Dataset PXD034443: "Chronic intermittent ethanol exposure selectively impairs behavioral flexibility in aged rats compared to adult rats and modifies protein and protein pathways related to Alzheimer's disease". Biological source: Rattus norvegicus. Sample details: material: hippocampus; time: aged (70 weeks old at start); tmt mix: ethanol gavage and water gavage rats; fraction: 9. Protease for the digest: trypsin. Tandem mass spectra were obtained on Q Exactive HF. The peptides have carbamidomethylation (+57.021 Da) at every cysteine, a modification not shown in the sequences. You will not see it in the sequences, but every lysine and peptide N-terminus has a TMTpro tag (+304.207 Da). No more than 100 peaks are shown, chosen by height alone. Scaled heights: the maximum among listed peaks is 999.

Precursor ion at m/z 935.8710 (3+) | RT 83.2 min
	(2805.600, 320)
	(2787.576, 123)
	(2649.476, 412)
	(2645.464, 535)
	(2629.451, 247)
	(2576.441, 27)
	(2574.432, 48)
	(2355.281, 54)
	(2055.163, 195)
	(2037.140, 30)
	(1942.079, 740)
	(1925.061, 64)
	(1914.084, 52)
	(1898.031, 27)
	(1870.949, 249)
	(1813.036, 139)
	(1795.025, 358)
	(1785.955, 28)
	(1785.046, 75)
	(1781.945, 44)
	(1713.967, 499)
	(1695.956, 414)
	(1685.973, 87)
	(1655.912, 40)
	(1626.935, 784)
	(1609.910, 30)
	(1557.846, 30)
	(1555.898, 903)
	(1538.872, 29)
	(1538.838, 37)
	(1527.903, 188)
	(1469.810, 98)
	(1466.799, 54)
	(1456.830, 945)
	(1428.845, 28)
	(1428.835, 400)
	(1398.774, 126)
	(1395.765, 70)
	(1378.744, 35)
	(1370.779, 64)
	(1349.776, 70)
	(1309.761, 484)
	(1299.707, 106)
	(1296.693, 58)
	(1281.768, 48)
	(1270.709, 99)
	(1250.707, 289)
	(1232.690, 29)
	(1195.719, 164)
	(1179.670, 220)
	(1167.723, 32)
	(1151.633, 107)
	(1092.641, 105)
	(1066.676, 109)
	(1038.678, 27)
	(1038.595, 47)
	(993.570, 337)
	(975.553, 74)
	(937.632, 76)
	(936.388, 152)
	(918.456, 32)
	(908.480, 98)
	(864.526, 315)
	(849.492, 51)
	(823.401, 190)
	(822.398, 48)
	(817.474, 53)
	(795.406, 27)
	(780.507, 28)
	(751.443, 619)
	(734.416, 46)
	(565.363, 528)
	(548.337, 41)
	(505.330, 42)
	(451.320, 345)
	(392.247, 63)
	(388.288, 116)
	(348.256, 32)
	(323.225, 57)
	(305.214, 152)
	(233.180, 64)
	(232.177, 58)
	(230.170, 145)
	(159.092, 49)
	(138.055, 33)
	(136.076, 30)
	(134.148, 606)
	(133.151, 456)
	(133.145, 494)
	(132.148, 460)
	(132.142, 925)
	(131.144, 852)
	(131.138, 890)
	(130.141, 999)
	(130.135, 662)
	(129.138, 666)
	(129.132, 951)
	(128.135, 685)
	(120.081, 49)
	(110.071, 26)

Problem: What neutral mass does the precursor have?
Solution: 2804.591 Da, where the mass equals 3 times (m/z − 1.00728).

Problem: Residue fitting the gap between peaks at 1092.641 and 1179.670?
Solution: Observed 87.029, residue mass 87.032, matched to serine (S).

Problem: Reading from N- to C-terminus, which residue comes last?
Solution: The residue is lysine (K).

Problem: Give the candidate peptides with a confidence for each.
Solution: SLKEENFVASVELWNK
Estimated confidence: 0.99

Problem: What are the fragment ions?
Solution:
- y1+, 451.320
- y2+, 565.363
- y3+, 751.443
- y4+, 864.526
- y5+, 993.570
- y6+, 1092.641
- y7+, 1179.670
- y8+, 1250.707
- y9+, 1349.776
- b1+, 392.247
- b2+, 505.330
- b3+, 937.632
- b4+, 1066.676
- b5+, 1195.719
- b6+, 1309.761
- b7+, 1456.830
- b8+, 1555.898
- b9+, 1626.935
- b10+, 1713.967
- b11+, 1813.036
- b12+, 1942.079
- b13+, 2055.163
- b15+, 2355.281
- y2-NH3+, 548.337
- y3-NH3+, 734.416
- y5-H2O+, 975.553
- y8-H2O+, 1232.690
- b8-NH3+, 1538.872
- b9-NH3+, 1609.910
- b10-H2O+, 1695.956
- b11-H2O+, 1795.025
- b12-NH3+, 1925.061
- b13-H2O+, 2037.140
- a4+, 1038.678
- a5+, 1167.723
- a6+, 1281.768
- a7+, 1428.835
- a8+, 1527.903
- a10+, 1685.973
- a11+, 1785.046
- a12+, 1914.084
- parent+, 2805.600
- imm(F), 120.081
- imm(W), 159.092
- whole tag, 305.214
- reporter, 128.135
- reporter, 129.132
- reporter, 129.138
- reporter, 130.135
- reporter, 130.141
- reporter, 131.138
- reporter, 131.144
- reporter, 132.142
- reporter, 132.148
- reporter, 133.145
- reporter, 133.151
- reporter, 134.148

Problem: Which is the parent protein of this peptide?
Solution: MAP kinase-activating death domain protein (Madd, A0A0G2KA27), residues 1109 to 1124.

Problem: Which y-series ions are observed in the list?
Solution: y1, y2, y3, y4, y5, y6, y7, y8 and y9.